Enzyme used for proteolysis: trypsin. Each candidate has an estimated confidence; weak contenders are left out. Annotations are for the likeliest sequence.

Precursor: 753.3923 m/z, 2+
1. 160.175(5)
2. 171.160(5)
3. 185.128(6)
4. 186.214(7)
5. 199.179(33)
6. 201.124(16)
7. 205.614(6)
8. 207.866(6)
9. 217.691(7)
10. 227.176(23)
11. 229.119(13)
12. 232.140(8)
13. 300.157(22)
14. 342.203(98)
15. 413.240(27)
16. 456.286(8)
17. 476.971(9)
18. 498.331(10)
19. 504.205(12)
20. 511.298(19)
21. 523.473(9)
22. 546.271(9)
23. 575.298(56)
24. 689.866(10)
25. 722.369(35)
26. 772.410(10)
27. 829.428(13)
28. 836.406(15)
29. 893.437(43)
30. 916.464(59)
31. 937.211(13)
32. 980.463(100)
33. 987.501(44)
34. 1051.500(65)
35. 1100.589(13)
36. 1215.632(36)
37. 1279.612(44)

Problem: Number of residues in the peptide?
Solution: Number of residues: 14.

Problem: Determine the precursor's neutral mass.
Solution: First m/z − 1.00728, then × 2: 1504.770 Da.

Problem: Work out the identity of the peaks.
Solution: y2+ at 232.140, y5+ at 575.298, y6+ at 722.369, y7+ at 836.406, y8+ at 893.437, y9+ at 980.463, y10+ at 1051.500, y12+ at 1279.612, b2+ at 227.176, b3+ at 342.203, y5-CH4SO+ at 511.298, y7-CH4SO+ at 772.410, y8-CH4SO+ at 829.428, y9-CH4SO+ at 916.464, y10-CH4SO+ at 987.501, y11-CH4SO+ at 1100.589, a2+ at 199.179, int(LA) at 185.128, int(LD-CO) at 201.124, int(LD) at 229.119, int(DLA) at 300.157, int(LDLA) at 413.240

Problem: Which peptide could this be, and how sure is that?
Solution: LLDLASGNFPVM[+15.9949]GR - 98%

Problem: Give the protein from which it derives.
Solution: Probable alpha,alpha-trehalose-phosphate synthase [UDP-forming] 7 (TPS7, Q9LMI0), residues 9 to 22.